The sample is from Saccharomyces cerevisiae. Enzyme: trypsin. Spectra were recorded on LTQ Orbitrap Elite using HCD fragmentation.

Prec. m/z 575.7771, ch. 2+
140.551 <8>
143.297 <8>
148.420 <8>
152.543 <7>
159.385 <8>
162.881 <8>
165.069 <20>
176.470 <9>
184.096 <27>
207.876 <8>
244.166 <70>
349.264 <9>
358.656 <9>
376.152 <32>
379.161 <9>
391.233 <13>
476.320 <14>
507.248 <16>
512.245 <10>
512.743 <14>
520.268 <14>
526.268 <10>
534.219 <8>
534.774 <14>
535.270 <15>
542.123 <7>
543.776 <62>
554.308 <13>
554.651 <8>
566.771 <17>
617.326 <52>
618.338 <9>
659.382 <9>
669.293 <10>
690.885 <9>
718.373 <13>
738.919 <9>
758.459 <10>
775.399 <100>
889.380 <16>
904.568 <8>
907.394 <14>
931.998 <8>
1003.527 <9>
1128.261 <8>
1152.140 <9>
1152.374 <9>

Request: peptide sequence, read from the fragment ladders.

Precursor m/z 575.7771, charge 2+, neutral mass 1149.540 Da.

y-ion ladder, read starting at the C-terminus, from H2O plus a proton (19.018):
y2 244.166: +225.148 = possibly K + P (order not shown)
y3 391.233: +147.067 = F
y4 520.268: +129.035 = E
y5 617.326: +97.058 = P
y6 718.373: +101.047 = T
y7 775.399: +57.026 = G
y? 1003.527: +228.128 = possibly D + L/I, or E + V (order not shown)
From the end of the y ladder to the whole peptide (MH+): 147.02 = M(+15.99)

b series, read from the N-terminus, beginning at a proton (1.007):
b? 376.152: +375.145 = an unassigned stretch
b? 534.219: +158.067 = possibly A + S, or G + T (order not shown)
b? 907.394: +373.175 = an unassigned stretch
MH+ minus water minus the last b ion: 225.14 = possibly K + P (order not shown)

The steps fix M[Oxidation][228.128]GTPEF[225.148], where a mass stands for residues that they leave open.

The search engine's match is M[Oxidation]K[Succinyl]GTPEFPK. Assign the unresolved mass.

228.128: K[Succinyl], 228.111 by calculation
225.148: PK, 225.148 by calculation
Whole peptide: calculated 1149.538 Da, measured 1149.540.

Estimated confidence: 0.90
Interpreted peaks: {"y2": 244.166, "b2": 376.152, "y3": 391.233, "y4": 520.268, "b4": 534.219, "prec-CH4SO(2+)": 543.776, "prec-H2O(2+)": 566.771, "y5": 617.326, "y6": 718.373, "y7": 775.399, "b7-H2O": 889.380, "b7": 907.394, "y8": 1003.527}